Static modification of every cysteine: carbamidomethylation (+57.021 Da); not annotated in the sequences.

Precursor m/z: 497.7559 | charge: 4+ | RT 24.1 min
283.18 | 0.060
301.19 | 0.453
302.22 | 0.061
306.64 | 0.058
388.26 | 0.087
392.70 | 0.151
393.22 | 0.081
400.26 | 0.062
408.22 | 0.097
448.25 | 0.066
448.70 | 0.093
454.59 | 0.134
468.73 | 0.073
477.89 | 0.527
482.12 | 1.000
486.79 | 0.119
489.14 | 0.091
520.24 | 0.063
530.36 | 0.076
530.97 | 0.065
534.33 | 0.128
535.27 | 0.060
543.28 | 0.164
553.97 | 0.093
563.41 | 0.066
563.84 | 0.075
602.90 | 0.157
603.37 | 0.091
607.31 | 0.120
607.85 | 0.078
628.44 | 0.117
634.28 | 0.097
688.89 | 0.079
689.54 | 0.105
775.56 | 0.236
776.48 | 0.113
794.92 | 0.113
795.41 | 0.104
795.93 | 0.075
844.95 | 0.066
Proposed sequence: RNHGM[+15.9949]GDTSIKFEVVPGK [firm, 99%]
Elemental formula: C85H138N26O27S
Calculated monoisotopic mass: 1986.9945 Da
Mass error: -0.0 ppm
Backbone bonds with an ion: 9 of 17
From protein: Microprocessor complex subunit DGCR8 (DGCR8, Q8WYQ5)
Species: Homo sapiens
Order not shown by the fragments: R1-H3, G4-M5, G6-D7, T8-S9, E13-V14, P16-K18
Annotation:
477.89,b9-18^2+
301.19,y3
775.56,y7
543.28,b10^2+
602.90,y11^2+
392.70,b7^2+
454.59,b12^3+
534.33,b10-18^2+
607.31,b11^2+
486.79,b9^2+
628.44,y6
776.48,y7 iso1
794.92,b14^2+
408.22,b3
388.26,y7^2+
688.89,y13^2+
448.25,b4-17
400.26,y4
283.18,y3-18
306.64,b5^2+

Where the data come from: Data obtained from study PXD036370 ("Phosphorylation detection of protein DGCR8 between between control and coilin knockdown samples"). The sample analysed here came from Homo sapiens. Recorded for this sample: material: DGCR8 protein gel band; genotype: control; extract: in-gel tryptic digest. Protein cleavage by trypsin. Instrument and fragmentation method: Orbitrap Fusion, CID. Fragment masses are of low resolution, good to about 0.5 m/z.